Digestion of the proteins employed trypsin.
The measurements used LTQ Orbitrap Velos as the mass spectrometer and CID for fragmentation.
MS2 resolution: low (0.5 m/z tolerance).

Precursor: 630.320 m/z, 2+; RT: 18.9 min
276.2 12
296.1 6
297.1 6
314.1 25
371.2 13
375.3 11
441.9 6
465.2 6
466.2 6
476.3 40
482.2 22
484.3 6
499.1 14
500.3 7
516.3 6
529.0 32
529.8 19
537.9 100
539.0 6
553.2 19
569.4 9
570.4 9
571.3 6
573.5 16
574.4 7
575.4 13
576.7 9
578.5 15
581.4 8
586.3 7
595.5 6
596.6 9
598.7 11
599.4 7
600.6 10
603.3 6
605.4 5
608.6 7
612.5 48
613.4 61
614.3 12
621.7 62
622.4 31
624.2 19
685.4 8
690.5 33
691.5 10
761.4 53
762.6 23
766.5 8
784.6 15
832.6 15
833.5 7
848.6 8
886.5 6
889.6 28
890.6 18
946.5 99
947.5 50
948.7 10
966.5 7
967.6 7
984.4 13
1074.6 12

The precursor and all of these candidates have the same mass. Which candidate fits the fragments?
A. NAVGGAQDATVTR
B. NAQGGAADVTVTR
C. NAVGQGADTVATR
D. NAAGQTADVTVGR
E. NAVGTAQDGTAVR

NAQGGAADVTVTR, labeled B. Ion types: b and y; matched: 9 for A, 19 for B, 6 for C, 7 for D and 3 for E.

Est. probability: 0.99
Ions assigned:
m/z 276.2: y2+
m/z 375.3: y3+
m/z 476.3: y4+
m/z 575.4: y5+
m/z 690.5: y6+
m/z 761.4: y7+
m/z 832.6: y8+
m/z 889.6: y9+
m/z 946.5: y10+
m/z 1074.6: y11+
m/z 537.9: y11++
m/z 573.5: y12++
m/z 314.1: b3+
m/z 371.2: b4+
m/z 499.1: b6+
m/z 570.4: b7+
m/z 685.4: b8+
m/z 784.6: b9+
m/z 984.4: b11+
m/z 296.1: b3-H2O+
m/z 482.2: b6-NH3+
m/z 553.2: b7-NH3+
m/z 766.5: b9-H2O+
m/z 966.5: b11-H2O+
m/z 967.6: b11-NH3+
m/z 621.7: prec-H2O++
m/z 691.5: y6+ iso1
m/z 762.6: y7+ iso1
m/z 833.5: y8+ iso1
m/z 890.6: y9+ iso1
m/z 947.5: y10+ iso1